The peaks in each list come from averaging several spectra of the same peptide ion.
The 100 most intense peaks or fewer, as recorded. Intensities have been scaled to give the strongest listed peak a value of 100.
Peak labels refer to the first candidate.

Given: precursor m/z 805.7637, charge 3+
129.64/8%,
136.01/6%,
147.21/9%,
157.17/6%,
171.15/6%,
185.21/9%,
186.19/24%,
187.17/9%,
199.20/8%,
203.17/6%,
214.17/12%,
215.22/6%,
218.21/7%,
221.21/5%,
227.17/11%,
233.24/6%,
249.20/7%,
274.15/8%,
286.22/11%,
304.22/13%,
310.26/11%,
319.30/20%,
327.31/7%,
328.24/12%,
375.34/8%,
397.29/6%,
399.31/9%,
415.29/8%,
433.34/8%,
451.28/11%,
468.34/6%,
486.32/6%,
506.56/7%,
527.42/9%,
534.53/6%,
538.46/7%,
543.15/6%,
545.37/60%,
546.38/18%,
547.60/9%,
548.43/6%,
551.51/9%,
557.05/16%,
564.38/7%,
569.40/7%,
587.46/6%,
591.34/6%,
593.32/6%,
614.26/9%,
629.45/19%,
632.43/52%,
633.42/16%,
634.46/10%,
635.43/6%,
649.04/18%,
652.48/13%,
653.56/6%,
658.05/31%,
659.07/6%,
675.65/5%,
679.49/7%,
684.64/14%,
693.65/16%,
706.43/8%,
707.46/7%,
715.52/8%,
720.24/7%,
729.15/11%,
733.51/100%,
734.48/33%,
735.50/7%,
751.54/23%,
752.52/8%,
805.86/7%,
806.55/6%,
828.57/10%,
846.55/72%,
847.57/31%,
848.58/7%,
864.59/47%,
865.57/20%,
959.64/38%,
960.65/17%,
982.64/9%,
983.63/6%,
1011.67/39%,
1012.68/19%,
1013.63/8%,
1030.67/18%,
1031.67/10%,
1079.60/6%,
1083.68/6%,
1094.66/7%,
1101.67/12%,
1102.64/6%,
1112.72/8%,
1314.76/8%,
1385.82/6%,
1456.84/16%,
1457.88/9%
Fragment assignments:
- 147.21: y(1)
- 186.19: a(2)
- 214.17: b(2)
- 218.21: y(2)
- 310.26: b(3)-NH3
- 319.30: y(3)
- 327.31: b(3)
- 397.29: b(4)-NH3
- 506.56: b(9)++
- 527.42: y(5)-H2O
- 545.37: y(5)
- 546.38: y(5) isotope
- 551.51: y(11)++ or b(5)
- 557.05: b(10)++
- 632.43: y(6)
- 633.42: y(6) isotope
- 649.04: b(12)-H2O++
- 652.48: b(6) or y(13)++
- 658.05: b(12)++
- 684.64: b(13)-H2O++
- 693.65: b(13)++
- 715.52: y(7)-H2O
- 729.15: b(14)++
- 733.51: y(7)
- 734.48: y(7) isotope
- 751.54: b(7)
- 752.52: b(7) isotope
- 828.57: y(8)-H2O
- 846.55: y(8)
- 847.57: y(8) isotope
- 864.59: b(8)
- 865.57: b(8) isotope
- 959.64: y(9)
- 960.65: y(9) isotope
- 1011.67: b(9)
- 1030.67: y(10)
- 1031.67: y(10) isotope
- 1083.68: y(11)-H2O
- 1094.66: b(10)-H2O
- 1101.67: y(11) or y(21)++
- 1112.72: b(10)
- 1314.76: b(12)
- 1385.82: b(13)
- 1456.84: b(14)
- 1457.88: b(14) isotope
Peptide: NVLSHTVLFTSDAALLTSPETAK
Assignment confidence: firm
Alternative assignments: none in contention
PTMs: none | Molecular formula: C107H175N27O36 | Intensity explained: 68% | Bonds covered: 16 of 22 | Taxon: Zea mays | Residues whose order the peaks leave open: N1-V2, S4-V7, S11-D12, P19-E20

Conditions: In terms of species, the sample is from Zea mays. The spectra were recorded with HCD fragmentation. Expect fragment mass errors of up to 0.5 m/z.